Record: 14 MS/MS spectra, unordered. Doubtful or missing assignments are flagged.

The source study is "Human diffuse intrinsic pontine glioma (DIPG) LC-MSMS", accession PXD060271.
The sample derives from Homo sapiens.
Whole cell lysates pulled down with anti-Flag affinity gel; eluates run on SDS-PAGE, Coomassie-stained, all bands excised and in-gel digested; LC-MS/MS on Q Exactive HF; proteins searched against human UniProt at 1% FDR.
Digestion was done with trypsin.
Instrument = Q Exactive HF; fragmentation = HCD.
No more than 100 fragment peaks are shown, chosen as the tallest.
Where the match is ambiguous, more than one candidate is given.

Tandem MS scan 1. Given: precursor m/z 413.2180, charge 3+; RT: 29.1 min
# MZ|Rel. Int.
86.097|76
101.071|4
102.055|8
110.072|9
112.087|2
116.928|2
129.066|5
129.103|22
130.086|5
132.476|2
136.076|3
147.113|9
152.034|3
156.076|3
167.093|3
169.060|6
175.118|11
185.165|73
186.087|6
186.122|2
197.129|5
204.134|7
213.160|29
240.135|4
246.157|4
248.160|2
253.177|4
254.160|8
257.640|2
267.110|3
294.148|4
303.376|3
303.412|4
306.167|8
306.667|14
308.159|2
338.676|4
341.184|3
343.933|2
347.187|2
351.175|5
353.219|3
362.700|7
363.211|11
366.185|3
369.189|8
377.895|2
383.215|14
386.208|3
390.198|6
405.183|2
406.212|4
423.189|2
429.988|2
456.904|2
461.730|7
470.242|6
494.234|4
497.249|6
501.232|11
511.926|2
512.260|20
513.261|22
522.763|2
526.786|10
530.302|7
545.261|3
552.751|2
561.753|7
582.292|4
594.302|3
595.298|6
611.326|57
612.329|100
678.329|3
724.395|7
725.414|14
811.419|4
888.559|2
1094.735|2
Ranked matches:
1) GQLQSH[Carbamidomethyl]GVQAR: 70%
Assignments:
- 86.097: imm. L/I
- 175.118: y1
- 526.786: y9^2
- 110.072: imm. H
- 461.730: y8-NH3^2
- 530.302: y5
- 724.395: y6
- 362.700: y6^2
- 186.087: b2
- 169.060: b2-NH3
- 470.242: y8^2
- 351.175: internal-H[Carbamidomethyl]GV
- 246.157: y2
- 101.071: imm. Q
- 582.292: y10-NH3^2
- 811.419: y7
- 406.212: y7^2
- 112.087: imm. R-NH3

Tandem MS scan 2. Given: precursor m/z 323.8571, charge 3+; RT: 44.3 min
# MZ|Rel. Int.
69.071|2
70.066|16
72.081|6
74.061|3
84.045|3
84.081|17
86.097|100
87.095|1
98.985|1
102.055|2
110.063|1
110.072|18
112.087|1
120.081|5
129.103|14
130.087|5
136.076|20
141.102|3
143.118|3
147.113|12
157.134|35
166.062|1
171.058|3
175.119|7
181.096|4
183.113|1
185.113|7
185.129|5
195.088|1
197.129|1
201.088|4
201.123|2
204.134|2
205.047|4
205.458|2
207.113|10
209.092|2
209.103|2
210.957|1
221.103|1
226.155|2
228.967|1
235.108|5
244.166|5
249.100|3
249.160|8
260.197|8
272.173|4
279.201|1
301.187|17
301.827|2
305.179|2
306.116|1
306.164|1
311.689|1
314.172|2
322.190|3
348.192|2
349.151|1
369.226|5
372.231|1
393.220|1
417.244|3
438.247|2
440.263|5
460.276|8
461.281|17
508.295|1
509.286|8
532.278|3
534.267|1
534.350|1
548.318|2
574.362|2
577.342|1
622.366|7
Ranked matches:
1) LAYIAH[Carbamidomethyl]PK: 75%
Assignments:
- 86.097: imm. L/I
- 157.134: a2
- 136.076: imm. Y
- 110.072: imm. H
- 461.281: b4
- 84.081: imm. K-NH3
- 70.066: imm. P
- 129.103: y1-H2O
- 147.113: y1
- 207.113: internal-AY-CO
- 509.286: y4
- 622.366: y5
- 130.087: y1-NH3
- 244.166: y2
- 185.129: b2
- 235.108: internal-AY
- 74.061: y1^2
- 226.155: y2-H2O
- 438.247: y3
- 348.192: b3
- 311.689: y5^2
- 393.220: y6^2

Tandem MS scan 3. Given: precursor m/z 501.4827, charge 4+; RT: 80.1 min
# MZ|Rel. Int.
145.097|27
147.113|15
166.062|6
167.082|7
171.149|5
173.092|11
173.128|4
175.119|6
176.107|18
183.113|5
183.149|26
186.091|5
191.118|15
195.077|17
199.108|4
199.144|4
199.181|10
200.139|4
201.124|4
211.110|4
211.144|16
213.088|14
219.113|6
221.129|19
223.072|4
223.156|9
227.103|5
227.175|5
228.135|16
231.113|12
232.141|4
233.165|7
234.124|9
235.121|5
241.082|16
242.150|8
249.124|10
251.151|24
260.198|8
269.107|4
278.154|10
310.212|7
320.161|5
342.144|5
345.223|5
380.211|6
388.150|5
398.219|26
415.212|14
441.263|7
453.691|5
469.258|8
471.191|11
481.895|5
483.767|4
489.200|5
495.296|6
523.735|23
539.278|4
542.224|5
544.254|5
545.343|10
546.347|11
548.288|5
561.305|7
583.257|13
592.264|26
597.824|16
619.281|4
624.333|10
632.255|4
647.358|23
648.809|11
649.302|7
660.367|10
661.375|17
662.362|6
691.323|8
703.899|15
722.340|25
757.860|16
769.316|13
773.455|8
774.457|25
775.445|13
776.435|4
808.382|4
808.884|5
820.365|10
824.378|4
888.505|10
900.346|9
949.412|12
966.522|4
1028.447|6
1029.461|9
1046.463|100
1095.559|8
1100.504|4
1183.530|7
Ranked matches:
1) [Glu->pyro-Glu]-EEFTAFLHPEEFEHMK: 65%
Assignments:
- 1046.463: y8
- 398.219: internal-FLH
- 722.340: y11^2
- 523.735: y8^2
- 241.082: b2
- 757.860: y12^2
- 147.113: y1
- 213.088: a2
- 415.212: y3
- 583.257: y9-H2O^2
- 769.316: internal-PEEFEH
- 949.412: y7
- 231.113: y5^3
- 471.191: b4-H2O
- 648.809: y10^2
- 278.154: y2
- 820.365: y6
- 469.258: internal-AFLH
- 691.323: y5
- 1028.447: y8-H2O
- 489.200: b4
- 544.254: y4
- 808.884: y13^2+i
- 388.150: b3
- 542.224: b5-H2O
- 320.161: internal-FTA
- 481.895: y11^3
- 223.072: b2-H2O
- 808.382: y13^2
- 632.255: internal-PEEFE

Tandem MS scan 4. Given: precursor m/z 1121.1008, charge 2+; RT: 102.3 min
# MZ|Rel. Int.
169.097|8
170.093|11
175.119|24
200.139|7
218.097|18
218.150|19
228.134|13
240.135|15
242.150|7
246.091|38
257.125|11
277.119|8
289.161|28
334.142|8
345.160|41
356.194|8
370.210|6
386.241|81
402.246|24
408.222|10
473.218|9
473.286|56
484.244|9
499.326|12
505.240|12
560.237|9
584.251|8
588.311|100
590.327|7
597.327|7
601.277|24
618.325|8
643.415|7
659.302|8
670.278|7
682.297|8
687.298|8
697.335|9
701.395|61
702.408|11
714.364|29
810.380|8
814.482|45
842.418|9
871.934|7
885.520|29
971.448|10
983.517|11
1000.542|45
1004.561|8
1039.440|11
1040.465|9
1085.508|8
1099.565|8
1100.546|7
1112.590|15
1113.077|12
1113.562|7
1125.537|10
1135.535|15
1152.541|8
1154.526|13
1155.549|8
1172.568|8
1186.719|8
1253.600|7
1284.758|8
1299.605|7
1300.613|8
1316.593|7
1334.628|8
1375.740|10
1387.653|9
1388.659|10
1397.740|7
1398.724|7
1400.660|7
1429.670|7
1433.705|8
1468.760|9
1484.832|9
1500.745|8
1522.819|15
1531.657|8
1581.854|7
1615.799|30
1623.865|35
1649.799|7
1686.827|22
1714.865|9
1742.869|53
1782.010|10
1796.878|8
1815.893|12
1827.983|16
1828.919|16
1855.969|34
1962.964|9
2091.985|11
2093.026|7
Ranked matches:
1) LYNNITFEELGALLEIPAAK with a sodium ion in place of a proton (+21.982 Da) (unlocalised): 90%
Assignments:
- 386.241: y4
- 1742.869: b15
- 1623.865: y15
- 1855.969: b16
- 218.150: y2
- 240.135: internal-PAA
- 1522.819: y14
- 1112.590: precursor-NH3^2
- 499.326: y5
- 505.240: b4
- 1375.740: y13
- 1388.659: b12+i
- 1387.653: b12
- 1714.865: a15
- 1500.745: b13
- 618.325: b5
- 1300.613: b11-NH3+i
- 242.150: internal-LGA
- 200.139: y2-H2O
- 590.327: a5
- 1299.605: b11-NH3

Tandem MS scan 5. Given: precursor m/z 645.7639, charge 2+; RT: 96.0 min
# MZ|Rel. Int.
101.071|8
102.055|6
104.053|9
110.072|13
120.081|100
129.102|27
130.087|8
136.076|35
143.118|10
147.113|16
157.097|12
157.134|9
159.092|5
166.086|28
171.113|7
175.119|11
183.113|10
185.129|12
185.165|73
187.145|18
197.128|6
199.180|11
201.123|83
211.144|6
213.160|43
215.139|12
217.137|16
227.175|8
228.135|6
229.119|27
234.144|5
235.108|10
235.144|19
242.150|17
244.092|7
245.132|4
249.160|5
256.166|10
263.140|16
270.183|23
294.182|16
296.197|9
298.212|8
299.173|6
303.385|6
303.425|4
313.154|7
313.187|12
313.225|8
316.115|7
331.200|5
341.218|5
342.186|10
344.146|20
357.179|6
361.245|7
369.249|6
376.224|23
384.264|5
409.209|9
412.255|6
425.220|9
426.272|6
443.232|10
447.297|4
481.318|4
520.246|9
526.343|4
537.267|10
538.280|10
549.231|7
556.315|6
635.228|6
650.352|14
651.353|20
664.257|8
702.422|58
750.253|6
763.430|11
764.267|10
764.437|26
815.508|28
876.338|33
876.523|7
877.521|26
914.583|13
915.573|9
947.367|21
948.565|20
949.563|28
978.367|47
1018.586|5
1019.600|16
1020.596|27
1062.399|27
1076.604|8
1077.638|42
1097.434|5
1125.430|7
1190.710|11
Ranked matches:
1) DLDAPDDVDFF + a sodium ion in place of a proton (+21.982 Da) (site open): 90%
Assignments:
- 120.081: imm. F
- 201.123: a2
- 978.367: b9
- 876.338: y7
- 166.086: y1
- 229.119: b2
- 1062.399: y9
- 947.367: y8
- 344.146: b3
- 764.267: b7
- 664.257: y5
- 313.154: y2
- 1125.430: b10
- 1097.434: a10

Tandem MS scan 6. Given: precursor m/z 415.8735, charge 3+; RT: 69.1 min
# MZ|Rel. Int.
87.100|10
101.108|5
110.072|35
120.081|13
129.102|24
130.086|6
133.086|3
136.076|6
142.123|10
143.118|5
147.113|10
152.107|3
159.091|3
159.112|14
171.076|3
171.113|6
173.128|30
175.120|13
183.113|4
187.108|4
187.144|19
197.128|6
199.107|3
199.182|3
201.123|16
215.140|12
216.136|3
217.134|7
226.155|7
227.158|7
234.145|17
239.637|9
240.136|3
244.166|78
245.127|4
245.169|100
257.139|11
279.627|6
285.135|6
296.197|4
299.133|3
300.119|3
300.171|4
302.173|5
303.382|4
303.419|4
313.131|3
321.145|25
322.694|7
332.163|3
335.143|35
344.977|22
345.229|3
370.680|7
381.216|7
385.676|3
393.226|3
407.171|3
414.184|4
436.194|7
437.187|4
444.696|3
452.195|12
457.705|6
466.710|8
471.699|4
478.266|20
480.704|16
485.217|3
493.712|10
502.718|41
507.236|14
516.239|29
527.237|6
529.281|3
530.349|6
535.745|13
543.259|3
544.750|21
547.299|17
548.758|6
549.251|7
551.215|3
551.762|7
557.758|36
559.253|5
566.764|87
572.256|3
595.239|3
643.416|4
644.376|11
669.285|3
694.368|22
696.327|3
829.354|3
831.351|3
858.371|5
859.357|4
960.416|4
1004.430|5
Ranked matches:
1) ITVTSEVPFSK with a calcium ion in place of two protons (+37.947 Da) (unlocalised): 90%
Assignments:
- 566.764: y10^2
- 557.758: y10-H2O^2
- 516.239: y9^2
- 129.102: y1-H2O
- 478.266: y4
- 187.144: a2
- 234.145: y2
- 507.236: y9-H2O^2
- 120.081: imm. F
- 215.140: b2
- 147.113: y1
- 239.637: y4^2
- 466.710: y8^2
- 381.216: y3
- 130.086: y1-NH3
- 457.705: y8-H2O^2
- 197.128: b2-H2O
- 101.108: imm. K
- 302.173: internal-TVT
- 296.197: b3-H2O
- 407.171: y7-H2O^2
- 332.163: internal-PFS
- 831.351: y7
- 669.285: b6
- 216.136: y2-H2O

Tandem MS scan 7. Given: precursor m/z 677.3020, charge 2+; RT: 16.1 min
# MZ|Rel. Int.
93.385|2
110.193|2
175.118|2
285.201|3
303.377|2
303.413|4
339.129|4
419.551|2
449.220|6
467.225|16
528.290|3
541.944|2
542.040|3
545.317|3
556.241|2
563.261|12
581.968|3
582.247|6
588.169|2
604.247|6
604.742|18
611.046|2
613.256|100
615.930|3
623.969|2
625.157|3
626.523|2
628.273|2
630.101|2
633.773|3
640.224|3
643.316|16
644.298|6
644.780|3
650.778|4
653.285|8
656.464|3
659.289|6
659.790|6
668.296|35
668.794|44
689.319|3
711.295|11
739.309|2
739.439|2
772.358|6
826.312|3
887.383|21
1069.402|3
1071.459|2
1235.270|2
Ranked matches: not identified

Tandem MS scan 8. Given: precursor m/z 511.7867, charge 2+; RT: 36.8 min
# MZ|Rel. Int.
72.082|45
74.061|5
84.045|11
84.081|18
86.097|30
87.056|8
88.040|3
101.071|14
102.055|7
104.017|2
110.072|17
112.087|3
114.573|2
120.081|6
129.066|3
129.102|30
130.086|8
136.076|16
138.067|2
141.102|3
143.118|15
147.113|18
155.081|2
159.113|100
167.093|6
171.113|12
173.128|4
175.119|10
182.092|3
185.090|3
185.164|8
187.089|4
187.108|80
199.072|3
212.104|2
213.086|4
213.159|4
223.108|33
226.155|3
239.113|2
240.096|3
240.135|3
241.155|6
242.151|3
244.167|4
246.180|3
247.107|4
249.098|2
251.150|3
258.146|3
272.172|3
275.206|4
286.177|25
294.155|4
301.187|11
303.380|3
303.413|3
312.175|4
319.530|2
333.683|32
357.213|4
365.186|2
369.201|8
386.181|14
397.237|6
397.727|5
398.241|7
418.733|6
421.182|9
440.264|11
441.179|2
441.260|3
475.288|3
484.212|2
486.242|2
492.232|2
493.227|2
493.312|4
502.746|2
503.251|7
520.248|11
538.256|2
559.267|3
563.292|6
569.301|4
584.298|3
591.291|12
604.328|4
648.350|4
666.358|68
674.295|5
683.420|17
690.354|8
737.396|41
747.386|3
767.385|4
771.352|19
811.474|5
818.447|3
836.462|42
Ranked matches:
1) SVVAPEH[Carbamidomethyl]VK: 75%
Assignments:
- 159.113: a2
- 187.108: b2
- 666.358: y5
- 72.082: imm. V
- 836.462: y7
- 737.396: y6
- 333.683: y5^2
- 129.102: y1-H2O
- 286.177: b3
- 147.113: y1
- 84.081: imm. K-NH3
- 110.072: imm. H
- 143.118: internal-VA-CO
- 171.113: internal-VA
- 440.264: y3
- 84.045: imm. E-H2O
- 520.248: internal-PEH[Carbamidomethyl]V
- 421.182: internal-PEH[Carbamidomethyl]
- 130.086: y1-NH3
- 369.201: y6^2
- 102.055: imm. E
- 418.733: y7^2
- 648.350: y5-H2O
- 569.301: y4
- 294.155: internal-H[Carbamidomethyl]V
- 357.213: b4
- 246.180: y2
- 818.447: y7-H2O

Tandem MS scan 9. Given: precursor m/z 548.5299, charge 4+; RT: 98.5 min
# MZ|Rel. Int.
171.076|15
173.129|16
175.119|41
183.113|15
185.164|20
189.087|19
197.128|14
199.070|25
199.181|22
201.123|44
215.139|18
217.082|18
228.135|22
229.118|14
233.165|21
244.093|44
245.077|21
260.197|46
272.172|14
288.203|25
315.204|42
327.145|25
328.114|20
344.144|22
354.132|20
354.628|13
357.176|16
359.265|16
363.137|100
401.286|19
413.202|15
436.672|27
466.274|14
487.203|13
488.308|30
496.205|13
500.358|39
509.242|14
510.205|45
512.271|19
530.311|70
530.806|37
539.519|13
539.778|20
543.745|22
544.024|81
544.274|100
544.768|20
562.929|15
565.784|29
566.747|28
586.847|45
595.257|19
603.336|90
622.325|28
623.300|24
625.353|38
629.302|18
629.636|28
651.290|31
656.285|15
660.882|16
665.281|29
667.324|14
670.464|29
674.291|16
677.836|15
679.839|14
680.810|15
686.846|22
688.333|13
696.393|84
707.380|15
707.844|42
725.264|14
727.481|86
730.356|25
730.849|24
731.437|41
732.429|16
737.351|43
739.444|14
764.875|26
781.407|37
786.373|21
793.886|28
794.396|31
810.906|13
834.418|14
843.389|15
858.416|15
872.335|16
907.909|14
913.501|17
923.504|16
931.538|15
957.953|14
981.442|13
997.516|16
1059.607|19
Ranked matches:
1) ESEIIDFFLGASLKDEVLK with a calcium ion in place of two protons (+37.947 Da) (unlocalised): 90%
Assignments:
- 544.274: precursor-NH3^4
- 603.336: y5
- 544.024: precursor-H2O^4
- 530.311: y10^2
- 260.197: y2
- 586.847: y11^2
- 731.437: y6
- 488.308: y4
- 199.070: b2-H2O
- 344.144: internal-DEV
- 786.373: b14-NH3^2
- 328.114: b3-H2O
- 189.087: a2
- 1059.607: y10
- 217.082: b2
- 359.265: y3
- 872.335: b7
- 843.389: b15-H2O^2
- 931.538: y8
- 725.264: b6
- 466.274: y8^2
- 907.909: b16-H2O^2

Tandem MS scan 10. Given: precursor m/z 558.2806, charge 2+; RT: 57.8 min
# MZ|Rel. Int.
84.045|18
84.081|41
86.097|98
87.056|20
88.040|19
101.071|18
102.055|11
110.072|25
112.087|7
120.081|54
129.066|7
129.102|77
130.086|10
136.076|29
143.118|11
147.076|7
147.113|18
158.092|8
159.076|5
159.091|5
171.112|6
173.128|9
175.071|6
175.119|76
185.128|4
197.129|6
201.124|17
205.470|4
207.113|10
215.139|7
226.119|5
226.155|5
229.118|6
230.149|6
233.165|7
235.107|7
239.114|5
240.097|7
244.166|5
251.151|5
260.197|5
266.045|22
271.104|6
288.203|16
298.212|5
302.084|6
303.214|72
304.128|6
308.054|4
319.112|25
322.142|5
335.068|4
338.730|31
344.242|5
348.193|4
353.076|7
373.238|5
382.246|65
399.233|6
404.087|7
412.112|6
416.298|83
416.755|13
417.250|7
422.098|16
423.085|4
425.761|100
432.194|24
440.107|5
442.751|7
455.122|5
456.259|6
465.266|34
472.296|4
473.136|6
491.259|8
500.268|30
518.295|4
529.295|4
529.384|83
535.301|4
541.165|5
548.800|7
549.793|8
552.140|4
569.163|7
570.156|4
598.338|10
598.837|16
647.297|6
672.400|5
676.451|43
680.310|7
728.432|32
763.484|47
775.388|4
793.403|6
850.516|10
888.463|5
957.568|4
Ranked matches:
1) NC[Trioxidation]SSFLIKR: 90%
Assignments:
- 425.761: y7^2
- 86.097: imm. L/I
- 529.384: y4
- 416.298: y3
- 175.119: y1
- 303.214: y2
- 382.246: y6^2
- 120.081: imm. F
- 763.484: y6
- 676.451: y5
- 84.081: imm. K-NH3
- 338.730: y5^2
- 266.045: b2
- 87.056: a1
- 422.098: b4-H2O
- 416.755: y7-H2O^2
- 850.516: y7
- 207.113: internal-SF-CO
- 158.092: y1-NH3
- 147.076: internal-SS-CO
- 569.163: b5-H2O
- 235.107: internal-SF
- 353.076: b3
- 417.250: y7-NH3^2
- 112.087: imm. R-NH3
- 412.112: a4
- 175.071: internal-SS
- 304.128: internal-SSF-H2O
- 473.136: internal-C[Trioxidation]SSF
- 322.142: internal-SSF
- 373.238: y6-H2O^2
- 440.107: b4
- 423.085: b4-NH3
- 335.068: b3-H2O
- 348.193: internal-SFL
- 570.156: b5-NH3

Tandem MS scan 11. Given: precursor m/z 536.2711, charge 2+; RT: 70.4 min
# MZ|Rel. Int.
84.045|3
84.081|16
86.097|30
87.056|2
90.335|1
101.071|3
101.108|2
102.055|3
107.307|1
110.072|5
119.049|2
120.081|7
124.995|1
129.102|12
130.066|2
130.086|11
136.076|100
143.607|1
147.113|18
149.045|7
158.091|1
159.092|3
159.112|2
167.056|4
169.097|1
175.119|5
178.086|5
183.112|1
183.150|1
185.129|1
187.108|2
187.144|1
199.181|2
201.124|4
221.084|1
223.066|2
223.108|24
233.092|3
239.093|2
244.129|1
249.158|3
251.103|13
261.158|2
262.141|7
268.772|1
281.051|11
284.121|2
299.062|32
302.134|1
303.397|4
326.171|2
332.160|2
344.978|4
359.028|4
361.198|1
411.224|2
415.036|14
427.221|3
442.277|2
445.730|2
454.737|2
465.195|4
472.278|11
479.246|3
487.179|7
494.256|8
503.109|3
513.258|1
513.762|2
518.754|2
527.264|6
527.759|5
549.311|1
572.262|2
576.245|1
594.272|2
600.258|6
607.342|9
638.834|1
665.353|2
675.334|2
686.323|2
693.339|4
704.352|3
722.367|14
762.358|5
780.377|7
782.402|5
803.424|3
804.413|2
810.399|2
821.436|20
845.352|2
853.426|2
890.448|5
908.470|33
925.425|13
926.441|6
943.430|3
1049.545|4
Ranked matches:
1) YSVDIPLDK and a sodium ion in place of a proton (+21.982 Da), position not fixed by the fragments: 90%
Assignments:
- 136.076: imm. Y
- 908.470: y8
- 86.097: imm. L/I
- 223.108: a2
- 821.436: y7
- 147.113: y1
- 84.081: imm. K-NH3
- 722.367: y6
- 251.103: b2
- 925.425: b8
- 129.102: y1-H2O
- 130.086: y1-NH3
- 607.342: y5
- 494.256: y4
- 527.264: precursor-H2O^2
- 890.448: y8-H2O
- 527.759: precursor-NH3^2
- 465.195: b4
- 704.352: y6-H2O
- 233.092: b2-H2O
- 803.424: y7-H2O
- 284.121: y2
- 454.737: y8^2
- 326.171: internal-DIP
- 411.224: y7^2
- 187.108: internal-SV
- 332.160: b3-H2O
- 804.413: y7-NH3
- 675.334: b6
- 101.108: imm. K
- 445.730: y8-H2O^2
- 159.112: internal-SV-CO
- 169.097: internal-SV-H2O
- 302.134: internal-SVD

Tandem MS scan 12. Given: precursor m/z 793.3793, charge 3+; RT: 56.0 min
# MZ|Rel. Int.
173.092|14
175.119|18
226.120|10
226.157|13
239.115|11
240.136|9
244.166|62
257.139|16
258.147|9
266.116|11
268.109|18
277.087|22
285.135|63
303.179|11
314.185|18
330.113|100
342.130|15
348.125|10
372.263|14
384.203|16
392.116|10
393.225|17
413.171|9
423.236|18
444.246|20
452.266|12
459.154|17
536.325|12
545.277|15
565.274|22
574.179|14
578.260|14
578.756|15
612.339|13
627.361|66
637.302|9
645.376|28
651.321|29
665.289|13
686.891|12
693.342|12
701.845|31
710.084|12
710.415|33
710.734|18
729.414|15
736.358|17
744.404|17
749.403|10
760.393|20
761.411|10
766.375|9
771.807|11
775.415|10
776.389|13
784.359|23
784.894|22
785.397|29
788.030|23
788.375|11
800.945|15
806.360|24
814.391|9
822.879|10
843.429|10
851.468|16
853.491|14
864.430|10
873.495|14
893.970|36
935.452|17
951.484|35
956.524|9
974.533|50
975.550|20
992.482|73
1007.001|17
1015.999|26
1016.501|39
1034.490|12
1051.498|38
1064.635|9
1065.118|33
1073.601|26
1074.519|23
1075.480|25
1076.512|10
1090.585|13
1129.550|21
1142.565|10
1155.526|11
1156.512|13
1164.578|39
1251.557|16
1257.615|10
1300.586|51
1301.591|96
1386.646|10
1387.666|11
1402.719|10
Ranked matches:
1) EAM[Oxidation]EDGEIDGNKVTLDW[Oxidation]AKPK: 75%
Assignments:
- 330.113: b3-H2O
- 244.166: y2
- 974.533: y8
- 1016.501: y18^2+i
- 893.970: y16^2
- 951.484: y17^2
- 645.376: y5
- 1015.999: y18^2
- 1073.601: y9
- 760.393: y6
- 459.154: b4-H2O
- 1007.001: y18-H2O^2
- 744.404: y13^2
- 800.945: y14^2
- 873.495: y7
- 173.092: a2
- 574.179: b5-H2O
- 372.263: y3
- 226.157: y2-H2O
- 686.891: y12^2
- 348.125: b3
- 392.116: internal-M[Oxidation]ED
- 956.524: y8-H2O
- 413.171: b4-CH4SO

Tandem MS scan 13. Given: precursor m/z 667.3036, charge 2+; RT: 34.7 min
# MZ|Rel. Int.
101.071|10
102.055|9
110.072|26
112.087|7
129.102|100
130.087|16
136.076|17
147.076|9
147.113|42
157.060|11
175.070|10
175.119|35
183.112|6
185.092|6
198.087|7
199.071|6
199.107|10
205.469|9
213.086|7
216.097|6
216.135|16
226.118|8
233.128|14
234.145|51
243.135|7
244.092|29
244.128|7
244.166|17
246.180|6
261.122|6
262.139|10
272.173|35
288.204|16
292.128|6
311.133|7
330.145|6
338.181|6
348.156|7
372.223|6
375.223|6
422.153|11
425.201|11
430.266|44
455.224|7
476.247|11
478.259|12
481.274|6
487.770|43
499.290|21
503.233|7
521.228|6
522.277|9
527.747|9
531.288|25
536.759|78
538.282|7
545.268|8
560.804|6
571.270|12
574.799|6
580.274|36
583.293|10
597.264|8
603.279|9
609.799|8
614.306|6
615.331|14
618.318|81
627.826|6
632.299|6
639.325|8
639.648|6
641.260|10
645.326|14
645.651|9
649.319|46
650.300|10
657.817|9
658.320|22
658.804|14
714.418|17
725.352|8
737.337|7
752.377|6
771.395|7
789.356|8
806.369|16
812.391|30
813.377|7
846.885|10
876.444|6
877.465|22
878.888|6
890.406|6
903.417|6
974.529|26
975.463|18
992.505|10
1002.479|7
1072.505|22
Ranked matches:
1) SSSPYSKS[Phospho]PVSK: 99%
Assignments:
- 129.102: y1-H2O
- 618.318: precursor-H3PO4^2
- 536.759: y9^2
- 234.145: y2
- 430.266: y4
- 487.770: y9-H3PO4^2
- 147.113: y1
- 580.274: y10^2
- 812.391: y7
- 244.092: b3-H2O
- 974.529: y9-H3PO4
- 531.288: y10-H3PO4^2
- 877.465: y8-H3PO4
- 1072.505: y9
- 499.290: y5-H3PO4
- 975.463: y8
- 714.418: y7-H3PO4
- 136.076: imm. Y
- 806.369: b8-H3PO4
- 130.087: y1-NH3
- 216.135: y2-H2O
- 233.128: internal-PY-CO
- 571.270: y10-H2O^2
- 157.060: b2-H2O
- 476.247: internal-PYSK
- 175.070: b2
- 147.076: a2
- 527.747: y9-H2O^2
- 545.268: b11-H3PO4^2
- 725.352: y6
- 597.264: y5
- 737.337: b7
- 1002.479: b10-H3PO4
- 348.156: internal-SPY
- 261.122: internal-PY
- 330.145: internal-SPY-H2O
- 574.799: y11-H3PO4^2
- 185.092: internal-SP
- 903.417: b9-H3PO4

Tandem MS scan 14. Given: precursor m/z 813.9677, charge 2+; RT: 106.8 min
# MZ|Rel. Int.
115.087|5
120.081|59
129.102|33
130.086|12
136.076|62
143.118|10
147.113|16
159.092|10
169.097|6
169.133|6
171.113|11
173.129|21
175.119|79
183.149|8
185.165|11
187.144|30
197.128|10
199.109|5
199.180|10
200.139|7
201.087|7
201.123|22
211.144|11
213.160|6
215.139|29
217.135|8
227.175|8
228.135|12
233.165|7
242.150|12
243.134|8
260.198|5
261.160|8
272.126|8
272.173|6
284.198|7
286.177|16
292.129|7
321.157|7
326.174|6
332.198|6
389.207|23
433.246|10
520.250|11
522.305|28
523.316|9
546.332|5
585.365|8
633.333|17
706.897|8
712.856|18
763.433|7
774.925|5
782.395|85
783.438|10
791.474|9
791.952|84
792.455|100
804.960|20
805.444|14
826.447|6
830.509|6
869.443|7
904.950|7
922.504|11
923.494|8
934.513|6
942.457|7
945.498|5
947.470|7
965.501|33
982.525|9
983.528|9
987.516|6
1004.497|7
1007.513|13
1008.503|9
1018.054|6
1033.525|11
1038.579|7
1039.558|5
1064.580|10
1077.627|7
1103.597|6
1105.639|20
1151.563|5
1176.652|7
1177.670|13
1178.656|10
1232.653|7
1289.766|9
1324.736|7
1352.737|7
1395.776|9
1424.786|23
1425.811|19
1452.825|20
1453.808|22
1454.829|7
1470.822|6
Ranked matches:
1) TLAFLVPVLEALYR, carrying a sodium ion in place of a proton (+21.982 Da) at an undetermined site: 90%
Assignments:
- 175.119: y1
- 136.076: imm. Y
- 120.081: imm. F
- 965.501: y8-NH3
- 187.144: a2
- 215.139: b2
- 522.305: y4
- 1105.639: b10
- 1452.825: b13
- 804.960: precursor-H2O^2
- 286.177: b3
- 805.444: precursor-NH3^2
- 1177.670: y10-NH3
- 197.128: b2-H2O
- 1064.580: y9-NH3
- 433.246: b4
- 983.528: y8+i
- 982.525: y8
- 1395.776: y12-NH3
- 1289.766: b12
- 706.897: y12^2
- 1324.736: y11-NH3
- 321.157: y2-NH3
- 1077.627: a10
- 763.433: y13^2
- 1176.652: b11
- 332.198: internal-LAF
- 546.332: b5